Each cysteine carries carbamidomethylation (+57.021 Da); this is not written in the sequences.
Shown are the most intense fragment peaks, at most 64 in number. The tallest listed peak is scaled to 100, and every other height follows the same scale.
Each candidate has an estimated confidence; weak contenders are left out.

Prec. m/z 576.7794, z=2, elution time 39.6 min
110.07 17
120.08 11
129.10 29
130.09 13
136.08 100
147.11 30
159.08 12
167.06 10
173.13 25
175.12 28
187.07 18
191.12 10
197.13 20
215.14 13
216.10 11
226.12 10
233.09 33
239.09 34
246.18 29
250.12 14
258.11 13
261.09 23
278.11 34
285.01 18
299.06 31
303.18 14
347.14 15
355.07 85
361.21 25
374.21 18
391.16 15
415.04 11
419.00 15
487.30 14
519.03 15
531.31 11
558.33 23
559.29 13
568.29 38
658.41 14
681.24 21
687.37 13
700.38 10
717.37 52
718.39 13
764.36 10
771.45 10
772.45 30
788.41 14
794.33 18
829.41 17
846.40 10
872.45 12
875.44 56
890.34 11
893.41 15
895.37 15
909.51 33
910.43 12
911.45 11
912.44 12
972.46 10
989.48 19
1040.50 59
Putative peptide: YNSAGEAVDVK, 99%
Precursor mass error: -1.4 ppm | Share of listed intensity explained: 36% | Cleavages seen: 8 of 10 | Order taken from the database: G5-E6, A7-V8
Peak annotations: y1 147.11 | y2 246.18 | y3 361.21 | y5 531.31 | y7 717.37 | y8 788.41 | y9 875.44 | y10 989.48 | b2 278.11 | y1-18 129.10 | y1-17 130.09 | y10-17 972.46 | b2-17 261.09 | b3-18 347.14 | b9-17 890.34 | a2 250.12 | internal SAG 216.10 | internal AGE 258.11 | Imm-Y 136.08

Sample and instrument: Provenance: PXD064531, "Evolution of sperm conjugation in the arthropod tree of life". Experimental condition: organism: Cuerna striata; material: spermatostyles (pooled from several males); extract: SDS-PAGE gel slice, in-gel tryptic digest; fraction: gel slice 3. Proteins were subjected to digestion with trypsin. The peptides were measured on Orbitrap Fusion Lumos.